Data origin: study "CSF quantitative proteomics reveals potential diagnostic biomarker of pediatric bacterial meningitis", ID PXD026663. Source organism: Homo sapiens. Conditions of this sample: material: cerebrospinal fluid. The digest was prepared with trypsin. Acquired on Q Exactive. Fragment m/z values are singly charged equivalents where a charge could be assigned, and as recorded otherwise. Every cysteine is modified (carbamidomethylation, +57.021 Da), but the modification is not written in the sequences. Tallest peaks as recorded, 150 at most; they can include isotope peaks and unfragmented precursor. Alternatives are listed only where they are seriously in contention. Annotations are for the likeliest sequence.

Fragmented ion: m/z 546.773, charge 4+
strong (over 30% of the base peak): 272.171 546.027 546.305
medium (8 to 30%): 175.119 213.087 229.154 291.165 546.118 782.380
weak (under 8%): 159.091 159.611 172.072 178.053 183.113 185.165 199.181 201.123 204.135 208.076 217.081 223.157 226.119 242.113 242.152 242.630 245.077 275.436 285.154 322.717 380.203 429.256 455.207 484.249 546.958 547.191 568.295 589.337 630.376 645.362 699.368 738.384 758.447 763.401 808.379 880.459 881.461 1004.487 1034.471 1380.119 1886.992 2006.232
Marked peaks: 175.12 y1 | 272.17 y2 | 484.25 y4 | 242.63 y4++ | 455.21 b4 | 568.30 b5 | 213.09 internal PD | 242.15 internal AAV
Assignment: VAM(+15.99)HLVCPSRYEAAVPDPR (probable, 90%)
Modifications: oxidation on M3; Formula: C94H150N28O28S2; Calculated monoisotopic mass: 2183.0616 Da; Intensity explained: 34%; Bonds covered: 5 of 18; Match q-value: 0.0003; Protein: Beta-1,4-glucuronyltransferase 1 (B4GAT1, O43505); Location: 153-171; Protein's organism: Homo sapiens; Precursor neutral mass: 2183.063 Da; Stretches of unproven order: V1-H4, V6-V15, P16-D17